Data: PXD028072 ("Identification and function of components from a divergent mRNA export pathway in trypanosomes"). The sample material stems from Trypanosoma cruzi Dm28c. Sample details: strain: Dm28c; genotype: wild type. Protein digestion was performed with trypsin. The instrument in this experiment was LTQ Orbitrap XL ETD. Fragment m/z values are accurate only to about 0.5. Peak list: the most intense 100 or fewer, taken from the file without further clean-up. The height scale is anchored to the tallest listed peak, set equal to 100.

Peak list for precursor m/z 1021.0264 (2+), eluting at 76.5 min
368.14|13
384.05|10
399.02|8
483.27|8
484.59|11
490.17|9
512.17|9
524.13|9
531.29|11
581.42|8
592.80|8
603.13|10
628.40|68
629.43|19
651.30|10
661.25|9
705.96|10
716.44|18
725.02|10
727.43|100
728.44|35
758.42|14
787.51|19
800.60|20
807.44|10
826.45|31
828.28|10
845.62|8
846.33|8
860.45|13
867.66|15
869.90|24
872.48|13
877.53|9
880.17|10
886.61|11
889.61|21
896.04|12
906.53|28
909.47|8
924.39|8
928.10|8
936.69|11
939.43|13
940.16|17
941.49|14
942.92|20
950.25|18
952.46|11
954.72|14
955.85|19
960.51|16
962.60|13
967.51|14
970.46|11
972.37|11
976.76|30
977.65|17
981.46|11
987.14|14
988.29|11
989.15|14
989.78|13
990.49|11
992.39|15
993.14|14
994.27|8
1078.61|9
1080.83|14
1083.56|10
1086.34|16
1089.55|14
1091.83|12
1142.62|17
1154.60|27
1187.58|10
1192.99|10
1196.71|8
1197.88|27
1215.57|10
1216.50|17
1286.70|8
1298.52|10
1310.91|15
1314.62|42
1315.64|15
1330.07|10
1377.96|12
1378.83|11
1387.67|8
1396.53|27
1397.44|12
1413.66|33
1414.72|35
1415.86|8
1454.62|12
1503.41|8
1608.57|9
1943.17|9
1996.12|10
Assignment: DGMWQNIDAALVVPGDLVK (99%)
Elemental formula: C91H145N23O28S
Share of listed intensity explained: 30%
Source protein: Plasma membrane ATPase (TCDM_05654, V5BDL7)
Residues: 123-141
Protein's organism: Trypanosoma cruzi
Observed mass: 2040.038 Da
Order not fixed by the main ion series: D1-W4, Q5-I7, G15-K19
Interpreted peaks:
y5 531.29
y6 628.40
y7 727.43
y8 826.45
y9 939.43
y12 1196.71
b4 490.17
b8 960.51
b11 1215.57
b12 1314.62
b13 1413.66
b7-NH3 828.28
a11 1187.58
y6 iso1 629.43
y7 iso1 728.44
b12 iso1 1315.64
b13 iso1 1414.72